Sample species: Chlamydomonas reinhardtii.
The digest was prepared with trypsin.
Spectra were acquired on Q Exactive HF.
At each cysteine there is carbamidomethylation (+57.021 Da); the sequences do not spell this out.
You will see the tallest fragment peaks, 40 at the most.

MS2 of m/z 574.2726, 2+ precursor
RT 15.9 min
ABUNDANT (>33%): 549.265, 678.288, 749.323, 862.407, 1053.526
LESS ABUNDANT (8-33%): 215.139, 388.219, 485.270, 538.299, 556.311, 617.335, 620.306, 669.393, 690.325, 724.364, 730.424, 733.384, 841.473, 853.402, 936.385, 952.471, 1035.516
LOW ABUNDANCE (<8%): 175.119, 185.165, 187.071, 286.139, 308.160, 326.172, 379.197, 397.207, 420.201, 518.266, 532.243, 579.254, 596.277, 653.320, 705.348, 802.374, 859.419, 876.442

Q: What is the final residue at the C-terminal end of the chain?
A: R = arginine.

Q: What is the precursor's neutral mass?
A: (m/z − 1.00728) × 2 = 1146.531 Da.

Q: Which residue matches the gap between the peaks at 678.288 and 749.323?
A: The residue matching the gap of 71.035 is alanine (A), residue mass 71.037.

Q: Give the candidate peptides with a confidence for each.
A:
* EGVLAEENMR (0.99)

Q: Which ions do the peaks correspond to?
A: {"y1": 175.119, "b2": 187.071, "b3": 286.139, "y3": 420.201, "y5": 678.288, "y6": 749.323, "y7": 862.407}

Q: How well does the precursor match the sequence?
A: Referenced to the computed m/z of 574.2742, the error is -2.9 ppm.

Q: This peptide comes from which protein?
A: Elongation factor Tu, chloroplastic (CHLRE_12g516200v5, A8JHX9), residues 676 to 685.

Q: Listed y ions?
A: y1, y3, y5, y6 and y7.